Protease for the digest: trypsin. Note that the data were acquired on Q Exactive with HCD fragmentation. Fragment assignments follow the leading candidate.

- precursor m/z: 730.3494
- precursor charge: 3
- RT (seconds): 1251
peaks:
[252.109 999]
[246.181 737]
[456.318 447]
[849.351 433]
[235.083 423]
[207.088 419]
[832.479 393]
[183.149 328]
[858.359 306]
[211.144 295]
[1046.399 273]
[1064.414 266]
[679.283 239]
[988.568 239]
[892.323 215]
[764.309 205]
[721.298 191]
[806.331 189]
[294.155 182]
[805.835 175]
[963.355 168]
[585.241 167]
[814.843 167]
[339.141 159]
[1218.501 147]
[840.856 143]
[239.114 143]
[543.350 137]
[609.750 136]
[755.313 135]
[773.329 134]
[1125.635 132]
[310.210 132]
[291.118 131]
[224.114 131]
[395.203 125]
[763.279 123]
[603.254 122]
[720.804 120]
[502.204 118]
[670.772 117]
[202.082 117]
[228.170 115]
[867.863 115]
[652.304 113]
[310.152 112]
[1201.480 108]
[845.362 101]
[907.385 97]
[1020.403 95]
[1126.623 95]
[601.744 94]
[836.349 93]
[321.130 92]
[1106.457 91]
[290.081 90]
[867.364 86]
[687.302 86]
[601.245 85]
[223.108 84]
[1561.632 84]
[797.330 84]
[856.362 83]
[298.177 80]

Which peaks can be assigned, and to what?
{"internal PI-28": 183.149, "internal NS": 202.082, "internal PI": 211.144, "a2": 224.114, "y2-18": 228.170, "b2-17": 235.083, "internal TH": 239.114, "y2": 246.181, "b2": 252.109, "internal C[Carbamidomethyl]E": 290.081, "internal HK[Formyl]": 294.155, "internal SPI": 298.177, "internal ATH": 310.152, "internal PIV": 310.210, "b3-18": 321.130, "b3": 339.141, "internal THK[Formyl]": 395.203, "y4": 456.318, "b4": 502.204, "y5": 543.350, "b5-18": 585.241, "b10^2+": 601.245, "b10^2+ isotope": 601.744, "b5": 603.254, "b11-17^2+": 670.772, "b11^2+": 679.283, "b12-18^2+": 720.804, "b12-17^2+": 721.298, "b6": 763.279, "b13-18^2+": 764.309, "b13^2+": 773.329, "b14-18^2+": 814.843, "y8": 832.479, "b15-18^2+": 858.359, "b15^2+": 867.364, "b15^2+ isotope": 867.863, "b7": 892.323, "b16-17^2+": 907.385, "b8": 963.355, "y9": 988.568, "b9-18": 1046.399, "b9": 1064.414, "y10": 1125.635, "b10": 1201.480}

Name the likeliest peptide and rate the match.
HNSYTC[Carbamidomethyl]EATHK[Formyl]TSTSPIVK - fairly confident

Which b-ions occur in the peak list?
b2, b3, b4, b5, b6, b7, b8, b9, b10, b11, b13 and b15.

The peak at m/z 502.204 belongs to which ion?
m/z 502.204 is labelled b4, which refers to the first 4 residues (HNSY), charge 1+.

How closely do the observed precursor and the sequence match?
The m/z calculates to 730.3479, so the error is +2.0 ppm.